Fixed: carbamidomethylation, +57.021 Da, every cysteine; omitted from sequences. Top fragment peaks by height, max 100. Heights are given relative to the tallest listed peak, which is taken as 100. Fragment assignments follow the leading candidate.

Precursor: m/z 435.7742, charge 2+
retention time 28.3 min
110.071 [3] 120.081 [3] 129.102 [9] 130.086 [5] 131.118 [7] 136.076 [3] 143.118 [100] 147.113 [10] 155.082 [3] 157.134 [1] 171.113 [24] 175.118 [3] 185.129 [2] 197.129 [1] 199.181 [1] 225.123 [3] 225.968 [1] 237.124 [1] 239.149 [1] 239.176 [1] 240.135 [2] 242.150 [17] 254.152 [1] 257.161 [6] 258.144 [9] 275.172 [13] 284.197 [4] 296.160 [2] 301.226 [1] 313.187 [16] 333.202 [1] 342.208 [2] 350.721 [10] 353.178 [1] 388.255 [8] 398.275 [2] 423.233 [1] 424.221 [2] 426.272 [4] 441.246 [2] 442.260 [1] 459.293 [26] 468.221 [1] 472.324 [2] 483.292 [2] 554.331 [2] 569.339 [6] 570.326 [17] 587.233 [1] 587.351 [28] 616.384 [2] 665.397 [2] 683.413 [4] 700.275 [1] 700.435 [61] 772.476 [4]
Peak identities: 147.113: y1 +K | 275.172: y2 +Q | 388.255: y3 +I | 459.293: y4 +A | 587.351: y5 +Q | 700.435: y6 +L | 350.721: y6 2+ | 171.113: b2 +GI | 284.197: b3 +L | 483.292: b5 +QA | 129.102: y1-H2O | 130.086: y1-NH3 | 257.161: y2-H2O | 258.144: y2-NH3 | 570.326: y5-NH3 | 683.413: y6-NH3 | 342.208: y6-NH3 2+ | 143.118: a2 | 157.134: AI-CO internal | 185.129: AI internal | 242.150: LQ internal | 313.187: LQA internal | 426.272: ILQA internal | 441.246: QAIQ internal
Best candidate: GILQAIQK - confident
Modified residues: none; Molecular formula: C39H71N11O11; Calculated mass: 869.5335 Da; Explained intensity: 85%; Bonds covered: 6 of 7; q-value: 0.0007; Order not shown by the fragments: G1-I2

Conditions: Source species: Scophthalmus maximus. Sample details: material: liver lipid droplets; time: 48 hours post-injection; treatment: PBS injection (control). Digestion: trypsin. Fragmentation by HCD; spectra measured on Q Exactive HF.